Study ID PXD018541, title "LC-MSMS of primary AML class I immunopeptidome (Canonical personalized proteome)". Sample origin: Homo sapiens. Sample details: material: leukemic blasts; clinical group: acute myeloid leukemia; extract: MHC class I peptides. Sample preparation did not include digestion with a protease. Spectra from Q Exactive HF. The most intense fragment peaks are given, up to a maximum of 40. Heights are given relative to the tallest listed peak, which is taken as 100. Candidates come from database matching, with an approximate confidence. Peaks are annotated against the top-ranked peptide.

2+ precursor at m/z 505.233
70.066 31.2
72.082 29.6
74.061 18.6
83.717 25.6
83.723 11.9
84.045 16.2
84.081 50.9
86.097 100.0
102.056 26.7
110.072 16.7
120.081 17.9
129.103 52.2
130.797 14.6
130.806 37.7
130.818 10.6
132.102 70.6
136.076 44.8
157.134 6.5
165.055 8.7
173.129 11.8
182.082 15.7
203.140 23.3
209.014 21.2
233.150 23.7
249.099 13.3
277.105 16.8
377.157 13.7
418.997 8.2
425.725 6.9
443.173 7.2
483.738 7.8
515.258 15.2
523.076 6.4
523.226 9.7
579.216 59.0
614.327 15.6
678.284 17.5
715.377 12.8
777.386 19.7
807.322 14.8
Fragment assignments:
  72.082 immonium V
  84.045 a1
  86.097 immonium L/I
  102.056 immonium E
  110.072 immonium H
  132.102 y1
  203.140 y2
  249.099 b2
  377.157 b3
  579.216 b5
  678.284 b6
  807.322 b7
Putative peptide: [Gln->pyro-Glu]-QHQSDVEAL
Posterior probability: 99%
Mods: cyclisation to pyroglutamate on the N-terminus
Matched intensity: 43%
Cleavages seen: 6 of 8
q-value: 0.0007
Protein's organism: Homo sapiens